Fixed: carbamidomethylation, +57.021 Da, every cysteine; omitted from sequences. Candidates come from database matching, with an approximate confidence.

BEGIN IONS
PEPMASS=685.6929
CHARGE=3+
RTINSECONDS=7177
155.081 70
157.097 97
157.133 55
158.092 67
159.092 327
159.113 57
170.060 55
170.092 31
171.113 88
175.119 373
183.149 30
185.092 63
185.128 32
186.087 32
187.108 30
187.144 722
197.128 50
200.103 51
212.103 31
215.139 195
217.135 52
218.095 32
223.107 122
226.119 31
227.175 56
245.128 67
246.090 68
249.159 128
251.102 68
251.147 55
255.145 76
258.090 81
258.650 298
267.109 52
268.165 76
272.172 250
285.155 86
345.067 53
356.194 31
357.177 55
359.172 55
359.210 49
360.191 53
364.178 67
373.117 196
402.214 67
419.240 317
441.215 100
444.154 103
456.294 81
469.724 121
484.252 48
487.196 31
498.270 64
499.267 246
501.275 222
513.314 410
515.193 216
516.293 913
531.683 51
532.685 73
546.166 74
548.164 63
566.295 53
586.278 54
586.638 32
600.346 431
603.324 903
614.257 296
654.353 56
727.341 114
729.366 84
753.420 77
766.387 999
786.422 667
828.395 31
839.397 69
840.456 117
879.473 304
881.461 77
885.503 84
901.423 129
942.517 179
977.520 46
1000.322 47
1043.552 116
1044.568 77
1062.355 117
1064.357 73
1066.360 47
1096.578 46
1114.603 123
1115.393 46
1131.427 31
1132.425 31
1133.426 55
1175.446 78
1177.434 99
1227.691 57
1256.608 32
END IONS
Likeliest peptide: TIPCDAAVIATGVWSGPLAR
Confidence in the match: firm
Lower-ranked matches: none
Elemental formula: C91H147N25O27S
Precursor mass error: -2.4 ppm
Cleavages seen: 12 of 19
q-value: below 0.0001
Protein: Oxidoreductase, FAD-binding protein (SPO3666, Q5LM97)
Residues: 244-263
Organism: Ruegeria pomeroyi
Measured neutral mass: 2054.057 Da
Fragment annotation: 158.092 (y1-NH3), 159.092 (immonium W), 175.119 (y1), 187.144 (a2), 197.128 (b2-H2O), 215.139 (b2), 268.165 (internal-GPL), 357.177 (internal-DAAV), 373.117 (internal-PCD), 444.154 (internal-PCDA), 456.294 (y4), 513.314 (y5), 515.193 (internal-PCDAA), 600.346 (y6), 614.257 (internal-PCDAAV), 786.422 (y7), 828.395 (b8), 885.503 (y8), 942.517 (y9), 977.520 (y19^2), 1043.552 (y10), 1096.578 (y11-H2O), 1114.603 (y11), 1227.691 (y12)

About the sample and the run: Organisms in this study: Alteromonas macleodii and Ruegeria pomeroyi DSS-3. Sample conditions: strain: DSS-3; material: cells; medium: acetate. The sample was digested using trypsin. Mass spectrometer used: Orbitrap Fusion.